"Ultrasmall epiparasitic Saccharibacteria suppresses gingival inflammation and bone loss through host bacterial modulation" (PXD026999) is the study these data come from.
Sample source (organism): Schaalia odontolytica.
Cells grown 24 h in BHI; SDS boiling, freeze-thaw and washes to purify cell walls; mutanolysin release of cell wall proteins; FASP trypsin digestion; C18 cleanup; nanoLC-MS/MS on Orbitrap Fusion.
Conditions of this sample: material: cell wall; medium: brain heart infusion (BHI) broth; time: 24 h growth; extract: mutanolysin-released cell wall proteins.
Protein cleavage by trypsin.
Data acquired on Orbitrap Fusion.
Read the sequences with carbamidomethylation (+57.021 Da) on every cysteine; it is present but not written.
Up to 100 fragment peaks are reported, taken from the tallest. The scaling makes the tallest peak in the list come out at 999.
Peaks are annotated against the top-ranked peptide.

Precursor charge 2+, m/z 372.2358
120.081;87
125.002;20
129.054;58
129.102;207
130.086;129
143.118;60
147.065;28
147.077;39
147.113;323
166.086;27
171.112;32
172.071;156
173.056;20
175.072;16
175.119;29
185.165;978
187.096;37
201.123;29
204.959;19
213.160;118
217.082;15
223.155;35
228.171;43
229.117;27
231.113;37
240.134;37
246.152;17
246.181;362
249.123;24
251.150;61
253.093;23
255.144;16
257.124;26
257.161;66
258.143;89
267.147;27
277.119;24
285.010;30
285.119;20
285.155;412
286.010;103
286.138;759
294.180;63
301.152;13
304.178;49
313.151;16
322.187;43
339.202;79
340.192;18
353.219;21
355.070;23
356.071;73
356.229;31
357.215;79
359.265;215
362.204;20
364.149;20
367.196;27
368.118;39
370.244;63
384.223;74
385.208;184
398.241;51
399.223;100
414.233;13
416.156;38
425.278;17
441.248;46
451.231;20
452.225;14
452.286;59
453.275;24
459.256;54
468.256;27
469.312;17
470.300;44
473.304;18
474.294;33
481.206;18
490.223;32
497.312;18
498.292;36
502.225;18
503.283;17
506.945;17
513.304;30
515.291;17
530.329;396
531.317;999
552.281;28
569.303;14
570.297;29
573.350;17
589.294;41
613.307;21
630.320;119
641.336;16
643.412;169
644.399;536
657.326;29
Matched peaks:
- 147.11: y1 +K
- 246.18: y2 +V
- 359.27: y3 +L
- 644.40: y6 +ADV
- 171.11: b2 +VA
- 286.14: b3 +D
- 385.21: b4 +V
- 498.29: b5 +L
- 129.10: y1-H2O
- 130.09: y1-NH3
- 228.17: y2-H2O
- 367.20: b4-H2O
- 143.12: a2
- 258.14: a3
- 357.22: a4
- 470.30: a5
- 399.22: ADVL internal
Proposed peptides:
- VADVLVK (0.99)
Modified residues: none; Molecular formula: C34H62N8O10; Monoisotopic mass: 742.4589 Da; Matched intensity: 36%; Cleavages seen: 6 of 6; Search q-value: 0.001; Protein: Carbohydrate kinase (CYJ22_08770, A0A2I1HY64); Measured neutral mass: 742.457 Da